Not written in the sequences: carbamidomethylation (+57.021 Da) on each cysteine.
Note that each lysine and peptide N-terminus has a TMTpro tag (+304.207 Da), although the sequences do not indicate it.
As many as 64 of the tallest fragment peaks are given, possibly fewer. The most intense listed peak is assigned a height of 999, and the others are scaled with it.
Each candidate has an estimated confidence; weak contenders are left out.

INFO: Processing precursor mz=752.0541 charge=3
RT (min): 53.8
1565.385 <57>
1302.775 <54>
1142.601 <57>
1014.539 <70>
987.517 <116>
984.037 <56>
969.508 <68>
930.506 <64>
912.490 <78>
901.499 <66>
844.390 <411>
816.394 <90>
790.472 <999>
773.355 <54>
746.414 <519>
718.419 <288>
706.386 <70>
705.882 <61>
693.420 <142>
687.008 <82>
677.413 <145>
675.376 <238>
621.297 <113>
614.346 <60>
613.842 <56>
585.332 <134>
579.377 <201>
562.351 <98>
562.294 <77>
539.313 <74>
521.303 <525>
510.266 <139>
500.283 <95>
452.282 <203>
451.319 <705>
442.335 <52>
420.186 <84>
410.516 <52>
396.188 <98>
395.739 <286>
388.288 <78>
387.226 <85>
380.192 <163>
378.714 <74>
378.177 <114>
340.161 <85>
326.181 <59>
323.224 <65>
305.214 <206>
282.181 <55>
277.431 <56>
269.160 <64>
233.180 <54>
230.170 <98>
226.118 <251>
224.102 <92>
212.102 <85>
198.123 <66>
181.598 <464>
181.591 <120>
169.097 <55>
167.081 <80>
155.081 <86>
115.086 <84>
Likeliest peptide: FS[Phospho]PGAPSGPGPQPNQK
ID confidence: 0.99
Could also be: none close
Mods: phosphorylation on S2 | Calculated monoisotopic mass: 2253.1440 Da | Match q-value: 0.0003 | From protein: Zyxin (Zyx, Q62523) | Residues: 271-286 | Taxon: Mus musculus | Observed mass: 2253.140 Da
Annotated peaks: 155.081 (internal PG), 169.097 (internal AP), 198.123 (internal PQ-CO), 212.102 (internal PN), 226.118 (internal PQ), 305.214 (intact tag), 340.161 (internal QPN), 380.192 (internal PGPQ), 387.226 (y4-NH3^2), 395.739 (y4^2), 396.188 (internal PSGPG), 451.319 (y1), 452.282 (b1), 521.303 (b2-H3PO4), 562.351 (y2-NH3), 579.377 (y2), 585.332 (y8^2), 613.842 (y9^2), 614.346 (y9^2 13C), 675.376 (b4-H3PO4), 693.420 (y3), 705.882 (y11^2), 706.386 (y11^2 13C), 746.414 (b5-H3PO4), 773.355 (b4), 790.472 (y4), 816.394 (a5), 844.390 (b5), 901.499 (y5-NH3), 930.506 (b7-H3PO4), 987.517 (b8-H3PO4)

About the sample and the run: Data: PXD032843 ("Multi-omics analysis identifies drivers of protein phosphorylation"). Taxonomy: Mus musculus. Experimental condition: strain: Collaborative Cross strains (mixed in multiplex); material: heart; treatment: fasted 6 hours; extract: Fe-NTA phosphopeptide enrichment; multiplexed samples: male and female mice of 58 Collaborative Cross strains plus pooled reference. The sample was digested using trypsin. The technique used to fragment the peptides was HCD.